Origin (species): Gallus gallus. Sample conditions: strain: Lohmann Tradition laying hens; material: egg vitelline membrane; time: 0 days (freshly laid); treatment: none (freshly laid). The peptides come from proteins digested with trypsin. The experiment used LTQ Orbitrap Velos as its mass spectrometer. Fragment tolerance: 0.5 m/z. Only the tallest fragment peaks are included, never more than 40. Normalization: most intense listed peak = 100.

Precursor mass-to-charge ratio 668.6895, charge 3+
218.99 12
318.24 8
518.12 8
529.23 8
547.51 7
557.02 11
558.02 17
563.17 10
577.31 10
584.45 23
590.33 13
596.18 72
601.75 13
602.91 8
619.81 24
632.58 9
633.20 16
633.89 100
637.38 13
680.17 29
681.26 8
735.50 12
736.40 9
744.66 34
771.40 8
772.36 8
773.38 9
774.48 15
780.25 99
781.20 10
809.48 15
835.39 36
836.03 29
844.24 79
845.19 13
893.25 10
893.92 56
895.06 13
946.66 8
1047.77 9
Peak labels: y7 (809.48), y10 2+ (601.75), y13 2+ (744.66), y14 2+ (780.25), y15 2+ (844.24), y15 3+ (563.17), y16 2+ (893.92), y16 3+ (596.18), b2 (218.99), b3 (318.24), y13-H2O 2+ (735.50), y6 or y12 2+ (680.17)
Possible identities:
* FAVQAEGVKQHEATLTFK | 90%
Molecular formula: C91H142N24O27
Share of listed intensity explained: 49%
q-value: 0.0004
Protein: Apolipoprotein B (APOB, A0A8V0XV56)
Residues: 1027-1044
Taxon: Gallus gallus